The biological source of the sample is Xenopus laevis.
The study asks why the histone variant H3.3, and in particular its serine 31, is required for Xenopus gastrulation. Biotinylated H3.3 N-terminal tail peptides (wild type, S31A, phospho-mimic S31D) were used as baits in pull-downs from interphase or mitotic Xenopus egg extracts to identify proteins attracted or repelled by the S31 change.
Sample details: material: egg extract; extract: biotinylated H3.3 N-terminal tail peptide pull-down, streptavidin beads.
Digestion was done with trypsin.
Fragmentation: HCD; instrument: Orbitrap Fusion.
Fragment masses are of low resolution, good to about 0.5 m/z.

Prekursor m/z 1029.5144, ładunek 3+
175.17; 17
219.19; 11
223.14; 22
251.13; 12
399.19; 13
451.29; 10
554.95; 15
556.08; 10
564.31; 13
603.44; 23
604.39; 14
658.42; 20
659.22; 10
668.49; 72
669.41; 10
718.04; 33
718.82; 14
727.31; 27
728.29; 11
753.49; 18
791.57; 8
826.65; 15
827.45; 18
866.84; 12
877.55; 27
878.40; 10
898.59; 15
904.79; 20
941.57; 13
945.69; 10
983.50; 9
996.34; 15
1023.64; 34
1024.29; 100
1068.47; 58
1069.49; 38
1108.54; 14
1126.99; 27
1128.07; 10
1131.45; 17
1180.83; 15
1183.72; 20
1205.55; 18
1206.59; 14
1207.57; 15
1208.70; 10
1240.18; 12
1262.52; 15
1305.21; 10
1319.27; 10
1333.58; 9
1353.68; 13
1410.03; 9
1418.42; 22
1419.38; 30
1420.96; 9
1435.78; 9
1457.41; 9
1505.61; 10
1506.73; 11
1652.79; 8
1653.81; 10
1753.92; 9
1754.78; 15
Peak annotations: {"175.17": "y1", "219.19": "a2", "451.29": "y3", "554.95": "b9++", "564.31": "y4", "603.44": "y10++", "668.49": "b11++", "718.04": "b12++", "727.31": "y5", "728.29": "y5 13C", "753.49": "y13++", "791.57": "b13++", "877.55": "b15++", "904.79": "y23+++", "941.57": "b16++", "1023.64": "prec-H2O+++", "1068.47": "y9", "1069.49": "y9 13C", "1108.54": "b9", "1131.45": "b20++", "1180.83": "b21++", "1205.55": "y10", "1206.59": "y10 13C", "1207.57": "b10", "1208.70": "b10 13C", "1262.52": "b22++", "1333.58": "y11", "1420.96": "y24++", "1505.61": "y13", "1506.73": "y13 13C", "1652.79": "y14", "1653.81": "y14 13C", "1753.92": "b15"}
Sequence: FVENPRHVEVQVFGDQHGNAVYLFER
Certainty: 0.99
Modified residues: none | Elemental formula: C140H204N40O40 | Theoretical neutral mass: 3085.5159 Da | Precursor error: +1.8 ppm | Neutral mass: 3085.521 Da | Stretches of unproven order: F1-V2, N4-E9, G14-D15, G18-A20, F24-E25